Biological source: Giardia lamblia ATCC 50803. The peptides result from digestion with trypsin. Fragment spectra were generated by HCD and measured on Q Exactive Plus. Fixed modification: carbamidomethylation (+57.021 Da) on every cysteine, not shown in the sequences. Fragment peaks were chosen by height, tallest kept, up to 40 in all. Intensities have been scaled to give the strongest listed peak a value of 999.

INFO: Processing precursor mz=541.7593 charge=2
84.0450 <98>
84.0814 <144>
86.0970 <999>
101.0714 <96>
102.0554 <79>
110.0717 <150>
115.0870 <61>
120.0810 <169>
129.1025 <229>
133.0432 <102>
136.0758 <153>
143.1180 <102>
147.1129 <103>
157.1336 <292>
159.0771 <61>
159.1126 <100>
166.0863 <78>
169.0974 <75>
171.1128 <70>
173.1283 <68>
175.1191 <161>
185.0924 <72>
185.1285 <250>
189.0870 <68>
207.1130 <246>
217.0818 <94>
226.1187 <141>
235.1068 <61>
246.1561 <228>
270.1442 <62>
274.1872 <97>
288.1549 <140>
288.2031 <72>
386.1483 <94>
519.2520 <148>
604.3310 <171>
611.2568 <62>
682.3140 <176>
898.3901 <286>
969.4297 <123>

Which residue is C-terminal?
R, arginine.

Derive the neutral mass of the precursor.
The value is 1081.504 Da, the product of (m/z − 1.00728) and 2.

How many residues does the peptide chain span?
The peptide is 10 residues long.

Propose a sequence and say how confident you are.
#1 IASEYSADAR [99%]

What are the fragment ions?
mz,ion
84.0450,immonium E-H2O
86.0970,immonium L/I
102.0554,immonium E
136.0758,immonium Y
157.1336,a2
159.0771,internal AS
175.1191,y1
185.1285,b2
189.0870,internal SE-CO
217.0818,internal SE
246.1561,y2
519.2520,y5
682.3140,y6
898.3901,y8
969.4297,y9

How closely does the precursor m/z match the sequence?
The error is 0.0 ppm relative to the theoretical m/z of 541.7593.

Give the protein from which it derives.
Giardin subunit alpha-2 (P19389, Giardia intestinalis), residues 26 to 35 (other genes whose proteins hold it: 2).

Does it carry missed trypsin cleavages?
None were missed.

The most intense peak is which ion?
The m/z 86.0970 peak is immonium L/I, meaning the immonium ion of leucine or isoleucine.